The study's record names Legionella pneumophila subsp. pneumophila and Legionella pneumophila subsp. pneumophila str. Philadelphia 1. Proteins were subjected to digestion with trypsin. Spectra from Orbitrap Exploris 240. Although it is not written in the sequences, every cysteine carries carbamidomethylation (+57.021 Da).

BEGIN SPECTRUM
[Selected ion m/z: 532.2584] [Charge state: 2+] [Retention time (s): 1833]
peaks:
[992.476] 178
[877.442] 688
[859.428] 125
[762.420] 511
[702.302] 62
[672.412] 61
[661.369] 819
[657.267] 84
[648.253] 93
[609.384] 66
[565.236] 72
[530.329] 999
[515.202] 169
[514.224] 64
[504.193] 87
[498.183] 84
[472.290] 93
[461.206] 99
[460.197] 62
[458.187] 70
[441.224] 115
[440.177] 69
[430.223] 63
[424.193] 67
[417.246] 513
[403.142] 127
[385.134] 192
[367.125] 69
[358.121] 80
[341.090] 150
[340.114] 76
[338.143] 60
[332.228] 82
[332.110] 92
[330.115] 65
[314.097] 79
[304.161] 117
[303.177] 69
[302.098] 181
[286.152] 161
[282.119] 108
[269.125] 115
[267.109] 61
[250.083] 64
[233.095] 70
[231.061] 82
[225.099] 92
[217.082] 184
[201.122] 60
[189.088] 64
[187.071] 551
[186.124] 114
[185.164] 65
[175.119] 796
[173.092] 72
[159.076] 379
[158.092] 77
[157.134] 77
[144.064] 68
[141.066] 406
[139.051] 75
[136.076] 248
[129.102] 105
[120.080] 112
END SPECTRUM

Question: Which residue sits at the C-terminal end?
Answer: Residue: arginine (R).

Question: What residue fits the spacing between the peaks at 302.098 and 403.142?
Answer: Delta = 101.044; match: threonine (T) (residue mass 101.048).

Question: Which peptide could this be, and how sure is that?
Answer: ADDTMIIER
Match probability: 99%

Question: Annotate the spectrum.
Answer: 530.33 [y4] | 661.37 [y5] | 175.12 [y1] | 877.44 [y7] | 187.07 [b2] | 417.25 [y3] | 762.42 [y6] | 159.08 [a2] | 385.13 [b4-H2O] | 217.08 [internal-DT] | 302.10 [b3] | 992.48 [y8] | 286.15 [y2-H2O] | 403.14 [b4] | 859.43 [y7-H2O] | 304.16 [y2] | 461.21 [internal-DTMI] | 332.11 [internal-DDT] | 231.06 [internal-DD] | 314.10 [internal-DDT-H2O] | 158.09 [y1-NH3] | 233.10 [internal-TM] | 189.09 [internal-DT-CO] | 430.22 [y7-H2O(2+)]

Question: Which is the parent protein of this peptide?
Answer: Biotin carboxylase (lpg1829, Q5ZUG9, Legionella pneumophila), residues 216 to 224.

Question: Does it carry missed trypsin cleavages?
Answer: None were missed.